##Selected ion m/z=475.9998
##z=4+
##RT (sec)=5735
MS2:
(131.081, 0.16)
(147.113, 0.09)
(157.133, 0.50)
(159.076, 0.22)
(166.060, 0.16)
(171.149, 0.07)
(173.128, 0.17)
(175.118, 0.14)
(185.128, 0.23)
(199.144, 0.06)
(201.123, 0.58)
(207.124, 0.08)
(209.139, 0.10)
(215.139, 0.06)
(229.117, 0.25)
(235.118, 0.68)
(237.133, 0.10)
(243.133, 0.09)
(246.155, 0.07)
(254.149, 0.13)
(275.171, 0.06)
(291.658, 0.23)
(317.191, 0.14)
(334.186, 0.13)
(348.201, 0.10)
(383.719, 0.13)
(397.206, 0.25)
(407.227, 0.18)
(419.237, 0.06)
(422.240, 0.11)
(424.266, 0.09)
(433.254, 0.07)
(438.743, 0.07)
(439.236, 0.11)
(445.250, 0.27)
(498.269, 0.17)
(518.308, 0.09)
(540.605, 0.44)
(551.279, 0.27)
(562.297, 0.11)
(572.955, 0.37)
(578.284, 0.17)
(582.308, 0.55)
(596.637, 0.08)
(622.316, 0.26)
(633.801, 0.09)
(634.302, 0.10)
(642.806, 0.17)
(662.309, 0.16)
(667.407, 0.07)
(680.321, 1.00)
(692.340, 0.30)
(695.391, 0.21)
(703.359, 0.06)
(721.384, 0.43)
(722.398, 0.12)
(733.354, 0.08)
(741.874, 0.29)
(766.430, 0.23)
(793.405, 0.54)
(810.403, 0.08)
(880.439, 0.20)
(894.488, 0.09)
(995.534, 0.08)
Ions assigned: 175.118 y1; 246.155 y2; 317.191 y3; 445.250 y4; 582.308 y5; 291.658 y5²⁺; 695.391 y6; 348.201 y6²⁺; 766.430 y7; 383.719 y7²⁺; 894.488 y8; 995.534 y9; 498.269 y9²⁺; 578.284 y10²⁺; 642.806 y11²⁺; 692.340 y12²⁺; 741.874 y13²⁺; 810.403 y14²⁺; 540.605 y14³⁺; 572.955 y15³⁺; 596.637 y16³⁺; 185.128 b2; 419.237 b4; 518.308 b5; 439.236 y8-NH3²⁺; 633.801 y11-H2O²⁺; 157.133 a2; 171.149 internal VV-CO; 199.144 internal VV; 201.123 internal VE-CO; 207.124 internal PH-CO; 209.139 internal HV-CO; 229.117 internal VE; 235.118 internal PH; 237.133 internal HV; 334.186 internal PHV; 433.254 internal PHVV; 562.297 internal PHVVE; 634.302 y11-H2O²⁺ iso1
Top candidate: LAPHVVEC[+57.0215]TQAIHQAAR
Conf.: 0.99
Elemental formula: C81H133N27O24S
Share of listed intensity explained: 61%
Backbone bonds with an ion: 16 of 16
Order not shown by the fragments: none

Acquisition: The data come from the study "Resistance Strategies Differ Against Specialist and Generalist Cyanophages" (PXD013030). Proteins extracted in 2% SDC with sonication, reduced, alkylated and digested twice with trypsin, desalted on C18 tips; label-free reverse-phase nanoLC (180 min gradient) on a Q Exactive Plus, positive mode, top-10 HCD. The sample: organism: Synechococcus; treatment: cyanophage infection. Proteolytic enzyme: trypsin. Fragmentation was carried out by HCD.